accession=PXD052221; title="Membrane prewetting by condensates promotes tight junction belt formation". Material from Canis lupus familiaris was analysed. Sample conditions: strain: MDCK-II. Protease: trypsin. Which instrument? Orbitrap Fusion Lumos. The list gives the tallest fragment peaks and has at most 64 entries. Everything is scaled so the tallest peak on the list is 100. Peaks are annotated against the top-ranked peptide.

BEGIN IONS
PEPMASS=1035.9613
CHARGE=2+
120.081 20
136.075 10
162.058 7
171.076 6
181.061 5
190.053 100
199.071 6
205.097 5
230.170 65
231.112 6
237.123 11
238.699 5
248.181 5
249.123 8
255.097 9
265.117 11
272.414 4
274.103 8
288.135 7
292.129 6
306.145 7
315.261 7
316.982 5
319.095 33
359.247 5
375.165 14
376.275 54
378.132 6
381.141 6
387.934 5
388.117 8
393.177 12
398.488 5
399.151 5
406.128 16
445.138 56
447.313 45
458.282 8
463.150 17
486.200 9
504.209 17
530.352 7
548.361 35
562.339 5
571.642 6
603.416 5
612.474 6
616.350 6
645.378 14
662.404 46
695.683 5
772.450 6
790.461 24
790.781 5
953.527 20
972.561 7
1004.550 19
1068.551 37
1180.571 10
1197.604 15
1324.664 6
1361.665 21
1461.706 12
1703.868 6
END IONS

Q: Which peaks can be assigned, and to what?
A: 120.081 (Imm-F), 136.075 (Imm-Y), 162.058 (a1), 190.053 (b1), 205.097 (internal GF), 230.170 (cleaved tag), 231.112 (internal FT-H2O), 237.123 (internal TY-CO), 249.123 (internal FT), 255.097 (b2-CH4SO), 265.117 (internal TY), 274.103 (internal ESG), 288.135 (internal GFT-H2O), 292.129 (internal YQ), 306.145 (internal GFT), 319.095 (b2), 359.247 (y1-NH3), 376.275 (y1), 378.132 (a3), 388.117 (b3-H2O), 393.177 (internal SGFT), 399.151 (b4-CH4SO), 406.128 (b3), 445.138 (b4-H2O), 447.313 (y2), 463.150 (b4), 530.352 (y3-H2O), 548.361 (y3), 645.378 (y4-NH3), 662.404 (y4), 772.450 (y5-H2O), 790.461 (y5), 953.527 (y6), 1068.551 (y7), 1180.571 (y8-NH3), 1197.604 (y8), 1461.706 (y10)

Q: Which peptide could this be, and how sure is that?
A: {"[Acetyl]-M[Oxidation]ESGFTYEDYQNTAK[TMT6plex]": "99%"}

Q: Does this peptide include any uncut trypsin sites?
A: There are none.

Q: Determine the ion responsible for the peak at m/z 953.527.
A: m/z 953.527 corresponds to y6, i.e. the last 6 residues (YQNTAK), charge 1+.

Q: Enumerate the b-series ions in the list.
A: b1, b2, b3 and b4.